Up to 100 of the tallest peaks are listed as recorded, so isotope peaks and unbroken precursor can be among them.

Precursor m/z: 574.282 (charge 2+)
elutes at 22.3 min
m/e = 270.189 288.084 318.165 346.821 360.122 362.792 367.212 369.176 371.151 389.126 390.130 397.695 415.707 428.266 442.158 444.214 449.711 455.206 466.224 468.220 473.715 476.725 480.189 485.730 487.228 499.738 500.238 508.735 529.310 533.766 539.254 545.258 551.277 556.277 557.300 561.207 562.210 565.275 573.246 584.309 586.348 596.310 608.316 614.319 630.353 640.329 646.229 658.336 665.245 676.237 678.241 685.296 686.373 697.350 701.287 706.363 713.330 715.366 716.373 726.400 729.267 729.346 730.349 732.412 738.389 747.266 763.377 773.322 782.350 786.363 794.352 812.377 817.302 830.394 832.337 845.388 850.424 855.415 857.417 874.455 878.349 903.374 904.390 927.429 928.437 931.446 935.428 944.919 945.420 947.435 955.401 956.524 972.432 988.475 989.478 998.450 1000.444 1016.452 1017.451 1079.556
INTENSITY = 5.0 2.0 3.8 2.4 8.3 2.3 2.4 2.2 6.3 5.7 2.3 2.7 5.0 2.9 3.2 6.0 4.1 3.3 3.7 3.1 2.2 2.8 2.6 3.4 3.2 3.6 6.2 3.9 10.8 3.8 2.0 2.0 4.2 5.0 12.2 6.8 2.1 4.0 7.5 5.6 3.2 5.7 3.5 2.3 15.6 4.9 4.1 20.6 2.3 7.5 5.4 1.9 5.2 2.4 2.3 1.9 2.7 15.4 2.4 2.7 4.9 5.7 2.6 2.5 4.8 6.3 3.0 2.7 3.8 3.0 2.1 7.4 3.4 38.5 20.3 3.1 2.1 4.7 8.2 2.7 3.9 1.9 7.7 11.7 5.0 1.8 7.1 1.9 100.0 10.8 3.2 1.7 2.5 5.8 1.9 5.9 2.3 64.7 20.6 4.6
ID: IRTGETGDDAL
Estimated confidence: almost certain
Could also be: none found
Modifications: none
Theoretical neutral mass: 1146.5517 Da
Measured neutral mass: 1146.549 Da
Order not shown by the fragments: I1-R2, T3-G4
Ions assigned: 318.165: y3, 270.189: b2, 428.266: b4, 557.300: b5, 658.336: b6, 715.366: b7, 830.394: b8, 415.707: b8 2+, 945.420: b9, 1016.452: b10, 508.735: b10 2+, 640.329: b6-H2O, 697.350: b7-H2O, 812.377: b8-H2O, 927.429: b9-H2O, 998.450: b10-H2O, 499.738: b10-H2O 2+, 630.353: a6, 565.275: prec-H2O 2+, 389.126: int. TGDD, 444.214: int. RTGE, 390.130: int. TGDD isotope, 716.373: b7 isotope, 928.437: b9-H2O isotope, 1017.451: b10 isotope

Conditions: Protein digestion was performed with trypsin. The mass spectrometer used for acquisition was timsTOF Pro.